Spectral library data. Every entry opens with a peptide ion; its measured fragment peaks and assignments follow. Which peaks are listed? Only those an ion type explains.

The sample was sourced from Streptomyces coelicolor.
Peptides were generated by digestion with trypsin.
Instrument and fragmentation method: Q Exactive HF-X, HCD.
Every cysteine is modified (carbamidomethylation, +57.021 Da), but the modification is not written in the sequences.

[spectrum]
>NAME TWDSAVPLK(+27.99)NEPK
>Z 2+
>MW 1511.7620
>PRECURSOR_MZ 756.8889
m/z         intensidad  asignación
129.102     37          y1-H2O
159.076     19          int(SA)
159.092     101         imm(W)
244.165     88          y2
256.092     60          int(DSA-H2O)
258.144     21          int(SAV)
260.139     450         a2
270.123     33          b2-H2O
271.140     24          int(K(+27.99)N)
274.102     64          int(DSA)
288.134     316         b2
302.113     76          int(WD)
355.200     33          y3-H2O
367.233     117         int(PLK(+27.99))
371.134     20          int(WDS-H2O)
389.144     30          int(WDS)
400.182     44          int(K(+27.99)NE)
403.160     169         b3
427.243     22          y7++
472.181     39          b4-H2O
481.276     63          int(PLK(+27.99)N)
487.251     88          y4
490.191     30          b4
533.234     25          a5
543.218     114         b5-H2O
561.229     69          b5
610.319     277         int(PLK(+27.99)NE)
642.285     49          b6-H2O
643.344     78          y5
835.466     28          y7-H2O
836.452     59          y7-NH3
853.477     999         y7
952.545     172         y8
1023.582    59          y9
1110.613    92          y10
1225.641    182         y11
Confidence in the match: 90%